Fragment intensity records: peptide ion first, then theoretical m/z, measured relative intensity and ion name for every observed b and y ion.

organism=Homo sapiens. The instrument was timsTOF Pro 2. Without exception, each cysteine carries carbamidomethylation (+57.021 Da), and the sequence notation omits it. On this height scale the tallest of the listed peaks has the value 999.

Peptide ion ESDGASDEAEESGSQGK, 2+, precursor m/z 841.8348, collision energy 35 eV
332.109|999 (b3),204.134|951 (y2),547.199|867 (b6),1021.443|842 (y10),
1120.391|795 (b11),476.246|782 (y5),563.278|782 (y6),419.225|674 (y4),
821.364|650 (y8),217.082|614 (b2),460.167|614 (b5),332.193|578 (y3),
1136.470|554 (y11),892.401|518 (y9),692.321|445 (y7),791.269|433 (b8),
862.306|433 (b9),1223.502|421 (y12),1207.423|373 (b12),662.226|337 (b7),
389.130|289 (b4),991.349|289 (b10)

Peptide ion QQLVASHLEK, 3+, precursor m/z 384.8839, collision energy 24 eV
684.367|999 (y6),783.436|863 (y7),526.298|859 (y4),613.330|713 (y5),
307.169|598 (y5(2+)),448.764|598 (y8(2+)),342.687|572 (y6(2+)),263.653|477 (y4(2+)),
382.706|462 (b7(2+)),389.239|402 (y3),276.155|387 (y2),627.346|356 (b6),
392.222|351 (y7(2+)),896.520|306 (y8),370.208|296 (b3),503.769|276 (b9(2+)),
257.124|211 (b2),540.314|171 (b5)

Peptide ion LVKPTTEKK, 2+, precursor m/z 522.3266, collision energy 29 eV
703.398|999 (y6),831.493|622 (y7),438.307|475 (b4),275.208|363 (y2),
606.346|328 (y5),769.445|210 (b7),897.540|182 (b8),505.298|140 (y4),
930.562|70 (y8)

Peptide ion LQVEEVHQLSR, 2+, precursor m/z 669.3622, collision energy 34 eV
640.353|999 (y5),997.506|720 (y8),1096.575|618 (y9),503.294|596 (y4),
739.421|464 (y6),242.150|428 (b2),599.304|279 (b5),375.235|240 (y3),
262.151|237 (y2),698.372|215 (b6),963.489|215 (b8),341.218|179 (b3),
470.261|141 (b4),835.431|121 (b7),1224.633|119 (y10),868.464|110 (y7),
1076.573|63 (b9),1163.605|55 (b10)

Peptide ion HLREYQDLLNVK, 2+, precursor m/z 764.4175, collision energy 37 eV
251.150|999 (b2),586.392|919 (y5),942.443|838 (b7),827.416|790 (b6),
246.181|774 (y2),1282.654|644 (b10),1168.611|628 (b9),829.478|419 (y7),
360.224|387 (y3),699.357|387 (b5),701.419|354 (y6),1121.584|177 (y9),
1381.722|177 (b11),992.541|161 (y8)

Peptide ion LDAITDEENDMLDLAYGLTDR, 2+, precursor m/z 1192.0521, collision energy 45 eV
561.299|999 (y5),1023.511|754 (y9),391.194|607 (y3),514.287|607 (b5),
1659.742|539 (b15),1360.594|500 (b12),908.484|490 (y8),795.400|441 (y7),
724.362|411 (y6),1267.635|401 (y11),1116.469|382 (b10),1382.662|362 (y12),
758.357|294 (b7),1001.442|264 (b9),887.399|255 (b8),1136.595|225 (y10),
1247.510|98 (b11)

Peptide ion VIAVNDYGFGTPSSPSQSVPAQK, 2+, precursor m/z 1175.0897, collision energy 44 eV
443.261|999 (y4),497.308|961 (b5),1212.622|699 (y12),1137.557|662 (b11),
941.505|575 (y9),629.362|549 (y6),775.398|524 (b7),979.488|524 (b9),
1028.537|462 (y10),1036.510|425 (b10),1505.727|412 (b15),832.420|362 (b8),
612.335|300 (b6),1408.674|137 (b14)

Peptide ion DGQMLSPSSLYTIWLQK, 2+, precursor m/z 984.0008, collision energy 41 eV
632.271|999 (b6),432.155|804 (b4),729.324|735 (b7),545.239|700 (b5),
388.255|655 (y3),951.530|632 (y7),301.114|539 (b3),275.171|448 (y2),
1535.847|356 (y13),687.419|321 (y5),1064.614|321 (y8),1335.731|321 (y11),
574.335|310 (y4),1238.678|310 (y10),1280.583|299 (b12),816.356|276 (b8),
1016.472|276 (b10),1179.535|138 (b11),1422.763|126 (y12),788.466|115 (y6)

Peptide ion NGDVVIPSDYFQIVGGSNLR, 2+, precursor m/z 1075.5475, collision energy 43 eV
603.321|999 (y6),485.235|764 (b5),598.320|764 (b6),1552.775|548 (y14),
386.167|450 (b4),1060.495|235 (b10),1090.600|98 (y10)

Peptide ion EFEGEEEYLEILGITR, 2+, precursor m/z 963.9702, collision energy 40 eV
801.483|999 (y7),592.225|873 (b5),389.251|823 (y3),559.356|747 (y5),
1013.373|655 (b8),914.567|596 (y8),406.161|571 (b3),446.272|554 (y4),
1126.458|520 (b9),276.167|504 (y2),1368.584|470 (b11),672.440|453 (y6),
850.310|453 (b7),1255.500|369 (b10),721.268|336 (b6),1481.668|311 (b12),
1077.630|302 (y9),1335.715|101 (y11),1206.673|92 (y10)